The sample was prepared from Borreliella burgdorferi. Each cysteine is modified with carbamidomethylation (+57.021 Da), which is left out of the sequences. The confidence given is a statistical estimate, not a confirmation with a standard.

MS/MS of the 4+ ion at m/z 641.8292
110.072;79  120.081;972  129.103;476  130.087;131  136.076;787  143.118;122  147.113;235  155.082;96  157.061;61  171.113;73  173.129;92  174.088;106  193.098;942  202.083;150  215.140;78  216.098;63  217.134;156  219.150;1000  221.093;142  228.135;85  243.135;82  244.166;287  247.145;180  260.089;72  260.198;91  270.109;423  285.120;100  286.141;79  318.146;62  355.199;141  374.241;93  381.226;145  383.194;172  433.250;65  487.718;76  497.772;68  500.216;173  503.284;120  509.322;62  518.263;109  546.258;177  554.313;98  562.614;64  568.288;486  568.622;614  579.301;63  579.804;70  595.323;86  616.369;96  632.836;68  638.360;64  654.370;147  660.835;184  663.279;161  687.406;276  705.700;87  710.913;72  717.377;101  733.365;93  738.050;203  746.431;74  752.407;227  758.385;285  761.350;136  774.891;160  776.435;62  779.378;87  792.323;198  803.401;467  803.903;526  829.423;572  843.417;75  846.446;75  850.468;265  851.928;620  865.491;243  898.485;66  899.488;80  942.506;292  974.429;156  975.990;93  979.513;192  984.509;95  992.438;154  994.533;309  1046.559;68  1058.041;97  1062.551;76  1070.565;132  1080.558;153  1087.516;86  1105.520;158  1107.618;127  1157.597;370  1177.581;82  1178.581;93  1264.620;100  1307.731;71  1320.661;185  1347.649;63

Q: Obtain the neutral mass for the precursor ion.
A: Take the m/z, subtract 1.00728, multiply what remains by 4, and you get 2563.288 Da.

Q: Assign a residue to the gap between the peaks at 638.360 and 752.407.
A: Peak-to-peak difference 114.047; matches asparagine (N), residue mass 114.043.

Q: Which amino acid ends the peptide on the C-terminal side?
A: Lysine (K).

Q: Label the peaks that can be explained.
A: 147.11 [y1] | 244.17 [y2] | 381.23 [y3] | 509.32 [y4] | 638.36 [y5] | 752.41 [y6] | 865.49 [y7] | 433.25 [y7^2+] | 994.53 [y8] | 497.77 [y8^2+] | 1107.62 [y9] | 554.31 [y9^2+] | 1307.73 [y11] | 654.37 [y11^2+] | 710.91 [y12^2+] | 129.10 [y1-H2O] | 130.09 [y1-NH3] | 110.07 [immonium H] | 120.08 [immonium F] | 136.08 [immonium Y]

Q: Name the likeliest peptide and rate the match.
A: (ac)-FVPFGM(ox)DYELSLLEINEKHPK (confidence 90%)

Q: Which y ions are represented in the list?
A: y1, y2, y3, y4, y5, y6, y7, y8, y9, y11 and y12.